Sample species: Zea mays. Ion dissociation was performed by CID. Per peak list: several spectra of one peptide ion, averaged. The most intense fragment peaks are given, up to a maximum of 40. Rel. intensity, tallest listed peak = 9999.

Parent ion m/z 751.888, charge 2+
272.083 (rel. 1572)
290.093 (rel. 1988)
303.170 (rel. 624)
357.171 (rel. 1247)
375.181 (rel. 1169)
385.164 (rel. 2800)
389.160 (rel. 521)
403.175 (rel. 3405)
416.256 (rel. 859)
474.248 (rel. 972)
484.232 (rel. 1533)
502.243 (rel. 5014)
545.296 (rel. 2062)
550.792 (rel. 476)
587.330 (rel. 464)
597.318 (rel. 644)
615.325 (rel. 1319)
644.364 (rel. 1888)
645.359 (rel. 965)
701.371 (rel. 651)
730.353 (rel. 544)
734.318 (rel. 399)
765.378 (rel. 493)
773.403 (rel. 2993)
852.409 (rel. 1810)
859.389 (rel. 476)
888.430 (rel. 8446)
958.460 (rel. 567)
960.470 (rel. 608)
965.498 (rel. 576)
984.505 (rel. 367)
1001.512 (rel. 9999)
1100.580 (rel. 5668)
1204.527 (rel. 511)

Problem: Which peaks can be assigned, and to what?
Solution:
303.170 → y2 +QR
416.256 → y3 +L
545.296 → y4 +E
644.364 → y5 +V
773.403 → y6 +E
888.430 → y7 +D
1001.512 → y8 +I
1100.580 → y9 +V
550.792 → y9^2+
290.093 → b3 +SDS
403.175 → b4 +I
502.243 → b5 +V
615.325 → b6 +I
730.353 → b7 +D
859.389 → b8 +E
958.460 → b9 +V
272.083 → b3-H2O
385.164 → b4-H2O
484.232 → b5-H2O
597.318 → b6-H2O
375.181 → a4
474.248 → a5
587.330 → a6
645.359 → y5 iso1

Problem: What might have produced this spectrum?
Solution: SDSIVIDEVELQR
ID confidence: 0.99

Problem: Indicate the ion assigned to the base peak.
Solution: The identity of the m/z 1001.512 peak is y8: the last 8 residues (IDEVELQR), charge 1+.